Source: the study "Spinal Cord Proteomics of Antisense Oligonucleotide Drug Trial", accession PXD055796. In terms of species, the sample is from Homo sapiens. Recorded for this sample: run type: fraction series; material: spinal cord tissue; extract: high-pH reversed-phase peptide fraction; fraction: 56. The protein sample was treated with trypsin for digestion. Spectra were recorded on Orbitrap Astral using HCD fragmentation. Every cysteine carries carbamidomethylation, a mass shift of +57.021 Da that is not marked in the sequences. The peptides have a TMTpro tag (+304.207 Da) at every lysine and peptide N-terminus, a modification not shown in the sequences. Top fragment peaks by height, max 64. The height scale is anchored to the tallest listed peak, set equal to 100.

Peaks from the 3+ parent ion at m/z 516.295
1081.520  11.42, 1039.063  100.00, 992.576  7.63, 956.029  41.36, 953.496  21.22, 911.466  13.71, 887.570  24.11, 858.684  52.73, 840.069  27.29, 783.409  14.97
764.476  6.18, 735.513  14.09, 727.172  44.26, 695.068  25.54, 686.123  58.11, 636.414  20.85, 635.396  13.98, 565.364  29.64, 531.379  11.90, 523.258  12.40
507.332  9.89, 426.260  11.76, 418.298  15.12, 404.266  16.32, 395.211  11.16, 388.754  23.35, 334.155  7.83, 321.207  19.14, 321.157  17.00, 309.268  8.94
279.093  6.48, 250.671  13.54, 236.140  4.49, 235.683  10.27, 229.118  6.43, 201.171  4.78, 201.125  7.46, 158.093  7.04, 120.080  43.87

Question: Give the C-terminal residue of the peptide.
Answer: Arginine, written R.

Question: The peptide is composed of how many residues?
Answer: It has 10 residues.

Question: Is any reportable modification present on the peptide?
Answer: None to report.

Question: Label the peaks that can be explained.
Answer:
120.080: immonium F
158.093: y_1-NH3
321.157: y_2-NH3
395.211: y_3
418.298: b_1
523.258: y_4
565.364: b_2
636.414: b_3
764.476: b_4
783.409: y_6
911.466: y_7

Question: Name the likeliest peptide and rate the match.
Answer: LFAQLFQGYR
Posterior probability: 0.98
Other possibilities: none in contention

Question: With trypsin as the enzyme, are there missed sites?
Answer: None were missed.

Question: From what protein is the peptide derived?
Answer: Myotubularin-related protein 13 (SBF2, Q86WG5), residues 362 to 371.